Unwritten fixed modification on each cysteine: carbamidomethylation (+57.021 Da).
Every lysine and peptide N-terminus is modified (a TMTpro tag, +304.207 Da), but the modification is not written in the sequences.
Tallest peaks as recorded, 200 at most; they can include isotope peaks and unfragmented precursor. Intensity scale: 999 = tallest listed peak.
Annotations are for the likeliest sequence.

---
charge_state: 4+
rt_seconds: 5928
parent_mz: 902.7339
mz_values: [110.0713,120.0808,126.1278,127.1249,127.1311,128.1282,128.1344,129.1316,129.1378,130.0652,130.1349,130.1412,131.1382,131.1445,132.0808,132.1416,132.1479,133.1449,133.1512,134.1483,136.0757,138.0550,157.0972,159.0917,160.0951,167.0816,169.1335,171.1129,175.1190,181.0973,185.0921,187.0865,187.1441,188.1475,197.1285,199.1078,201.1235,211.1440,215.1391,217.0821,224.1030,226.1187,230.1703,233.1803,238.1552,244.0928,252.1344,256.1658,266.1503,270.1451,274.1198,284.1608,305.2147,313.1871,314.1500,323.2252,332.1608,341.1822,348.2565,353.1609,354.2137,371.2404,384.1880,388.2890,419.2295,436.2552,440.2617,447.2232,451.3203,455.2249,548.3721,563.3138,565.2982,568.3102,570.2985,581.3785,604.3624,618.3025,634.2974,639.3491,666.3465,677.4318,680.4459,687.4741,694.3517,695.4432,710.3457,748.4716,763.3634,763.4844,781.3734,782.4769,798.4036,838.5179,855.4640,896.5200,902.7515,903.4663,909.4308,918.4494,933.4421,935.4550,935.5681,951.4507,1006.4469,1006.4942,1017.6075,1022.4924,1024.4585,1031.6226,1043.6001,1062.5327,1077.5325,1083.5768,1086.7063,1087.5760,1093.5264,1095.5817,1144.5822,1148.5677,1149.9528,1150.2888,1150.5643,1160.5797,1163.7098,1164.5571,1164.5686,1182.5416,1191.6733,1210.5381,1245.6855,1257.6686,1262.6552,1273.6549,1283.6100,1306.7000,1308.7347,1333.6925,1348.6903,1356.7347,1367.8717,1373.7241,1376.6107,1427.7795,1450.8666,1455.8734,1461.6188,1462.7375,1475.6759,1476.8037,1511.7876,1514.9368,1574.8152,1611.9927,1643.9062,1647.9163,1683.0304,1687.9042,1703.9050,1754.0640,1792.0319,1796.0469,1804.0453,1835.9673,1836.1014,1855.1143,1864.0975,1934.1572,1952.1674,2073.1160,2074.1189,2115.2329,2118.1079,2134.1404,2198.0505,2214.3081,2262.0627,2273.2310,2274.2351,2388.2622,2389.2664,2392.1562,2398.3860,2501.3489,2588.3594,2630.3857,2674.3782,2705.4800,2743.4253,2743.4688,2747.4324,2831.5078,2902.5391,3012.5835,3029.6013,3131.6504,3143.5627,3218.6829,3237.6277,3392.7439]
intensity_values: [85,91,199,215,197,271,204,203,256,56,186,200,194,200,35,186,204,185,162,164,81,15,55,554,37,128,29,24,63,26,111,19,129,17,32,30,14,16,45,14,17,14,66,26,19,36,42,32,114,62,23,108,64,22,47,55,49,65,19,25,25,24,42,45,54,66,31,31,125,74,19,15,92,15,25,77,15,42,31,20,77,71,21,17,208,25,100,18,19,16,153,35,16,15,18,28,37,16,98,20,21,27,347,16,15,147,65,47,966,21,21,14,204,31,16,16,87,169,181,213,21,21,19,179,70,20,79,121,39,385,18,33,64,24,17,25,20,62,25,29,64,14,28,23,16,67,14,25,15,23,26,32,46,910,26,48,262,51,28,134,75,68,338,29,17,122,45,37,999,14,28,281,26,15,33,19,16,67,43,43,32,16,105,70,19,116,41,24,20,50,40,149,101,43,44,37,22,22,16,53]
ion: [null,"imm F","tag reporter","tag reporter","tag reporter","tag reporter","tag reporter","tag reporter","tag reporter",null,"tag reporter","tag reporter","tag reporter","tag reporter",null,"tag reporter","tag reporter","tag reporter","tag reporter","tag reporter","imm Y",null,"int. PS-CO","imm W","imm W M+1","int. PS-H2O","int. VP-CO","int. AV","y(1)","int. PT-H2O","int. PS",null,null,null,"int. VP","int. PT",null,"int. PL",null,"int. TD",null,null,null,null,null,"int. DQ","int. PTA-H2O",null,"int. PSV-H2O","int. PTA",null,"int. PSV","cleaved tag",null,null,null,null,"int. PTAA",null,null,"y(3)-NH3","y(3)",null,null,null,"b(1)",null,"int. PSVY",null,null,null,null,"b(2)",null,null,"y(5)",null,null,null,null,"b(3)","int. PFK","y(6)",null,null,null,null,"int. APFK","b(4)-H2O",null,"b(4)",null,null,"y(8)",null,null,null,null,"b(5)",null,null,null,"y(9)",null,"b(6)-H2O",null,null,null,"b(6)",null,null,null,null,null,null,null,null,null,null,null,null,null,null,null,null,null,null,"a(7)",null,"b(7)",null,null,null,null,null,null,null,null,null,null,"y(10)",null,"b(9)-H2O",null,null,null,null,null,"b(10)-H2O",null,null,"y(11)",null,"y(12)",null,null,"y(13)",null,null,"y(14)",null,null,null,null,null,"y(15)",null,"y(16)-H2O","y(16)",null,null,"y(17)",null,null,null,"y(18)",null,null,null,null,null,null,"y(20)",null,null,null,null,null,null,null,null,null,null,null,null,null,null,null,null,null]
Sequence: METDQDWPSVYPTAAPFKPSAVPLPVR (prob. 99%)
Precursor mass error: +0.6 ppm
Share of listed intensity explained: 63%
Bonds covered: 22 of 26
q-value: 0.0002
Protein: Mitochondrial ribosomal protein S35 (Mrps35, A0ABK0LF84)
Residues: 57-83
Neutral mass: 3606.906 Da
Order not fixed by the main ion series: P8-S9, S20-A21, P23-L24, P25-V26
Likely interfering peptide: NSGMPSGAAAIAVLPVTLDTPM[Oxidation]NR (3+), giving b(3) 563.3138, y(5) 634.2974, b(4) 694.3517, b(7) 935.4550, b(8) 1006.4942, y(9) 1062.5327, b(9) 1077.5325, b(10) 1148.5677

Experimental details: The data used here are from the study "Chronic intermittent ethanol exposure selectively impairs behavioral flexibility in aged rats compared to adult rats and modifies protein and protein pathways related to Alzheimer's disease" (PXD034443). Sampled organism(s): Rattus norvegicus. Recorded for this sample: material: hippocampus; time: young adult (8 weeks old at start); tmt mix: ethanol gavage and water gavage rats; fraction: 9. The digesting enzyme was trypsin. Source instrument: Q Exactive HF.